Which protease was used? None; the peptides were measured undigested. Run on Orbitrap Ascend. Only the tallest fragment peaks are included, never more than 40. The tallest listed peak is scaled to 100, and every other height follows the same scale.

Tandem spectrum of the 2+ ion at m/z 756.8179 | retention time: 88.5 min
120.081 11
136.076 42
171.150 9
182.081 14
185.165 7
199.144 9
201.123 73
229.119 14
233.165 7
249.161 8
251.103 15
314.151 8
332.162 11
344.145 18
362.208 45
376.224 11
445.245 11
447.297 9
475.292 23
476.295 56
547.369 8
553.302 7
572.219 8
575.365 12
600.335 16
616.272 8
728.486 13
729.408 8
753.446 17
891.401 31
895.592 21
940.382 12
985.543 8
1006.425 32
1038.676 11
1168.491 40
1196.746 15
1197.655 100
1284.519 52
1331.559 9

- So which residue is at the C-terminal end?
  Residue: tyrosine (Y).

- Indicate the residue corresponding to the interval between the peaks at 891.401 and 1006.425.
  It works out to 115.024, which fits aspartate (D) (residue mass 115.027).

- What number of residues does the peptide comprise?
  The peptide has 11 residues.

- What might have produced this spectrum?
    DLDYDFQRDYY (near certain)

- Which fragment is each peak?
  y(1) 182.08; y(4) 616.27; y(6) 891.40; y(7) 1006.43; y(9) 1284.52; b(2) 229.12; b(3) 344.15; b(9) 1168.49; b(10) 1331.56; a(2) 201.12; Imm-F 120.08; Imm-Y 136.08